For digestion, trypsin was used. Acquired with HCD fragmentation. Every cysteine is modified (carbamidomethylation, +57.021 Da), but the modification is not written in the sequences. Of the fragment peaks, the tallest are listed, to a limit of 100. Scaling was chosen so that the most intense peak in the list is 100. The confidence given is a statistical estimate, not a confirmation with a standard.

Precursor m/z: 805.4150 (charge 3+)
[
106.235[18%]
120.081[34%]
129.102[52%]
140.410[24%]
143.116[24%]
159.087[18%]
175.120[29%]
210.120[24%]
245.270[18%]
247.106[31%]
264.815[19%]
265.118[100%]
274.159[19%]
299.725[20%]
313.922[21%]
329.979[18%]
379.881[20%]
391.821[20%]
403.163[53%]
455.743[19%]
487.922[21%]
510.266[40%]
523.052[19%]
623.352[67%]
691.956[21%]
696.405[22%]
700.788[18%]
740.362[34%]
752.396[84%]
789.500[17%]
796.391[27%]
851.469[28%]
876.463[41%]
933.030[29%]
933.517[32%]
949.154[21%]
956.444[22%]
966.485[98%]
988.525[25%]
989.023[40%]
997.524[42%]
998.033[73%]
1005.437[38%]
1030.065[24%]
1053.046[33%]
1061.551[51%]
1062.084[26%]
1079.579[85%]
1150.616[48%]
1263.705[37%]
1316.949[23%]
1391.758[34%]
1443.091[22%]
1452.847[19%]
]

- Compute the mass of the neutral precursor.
  From (m/z − 1.00728) × 3 we get 2413.223 Da.

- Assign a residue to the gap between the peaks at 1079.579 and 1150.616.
  gap=71.037; residue=alanine (A); residue mass=71.037

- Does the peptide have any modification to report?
  Yes. Present: oxidation on M6.

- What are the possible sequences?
  EYQELM(ox)NVKLALDVEIATYR (0.99)

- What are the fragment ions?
    175.120 y1
  265.118 a2
  403.163 b3-H2O
  510.266 y4
  623.352 y5
  696.405 y12²⁺
  752.396 y6
  851.469 y7
  876.463 y15²⁺
  933.030 y16²⁺
  966.485 y8
  988.525 b17²⁺
  989.023 y17-NH3²⁺
  997.524 y17²⁺
  998.033 y17²⁺+i
  1005.437 b8-H2O
  1053.046 y18-NH3²⁺
  1061.551 y18²⁺
  1079.579 y9
  1150.616 y10
  1263.705 y11

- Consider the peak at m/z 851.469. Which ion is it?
  The ion observed at m/z 851.469 is y7. It represents the last 7 residues (VEIATYR), charge 1+.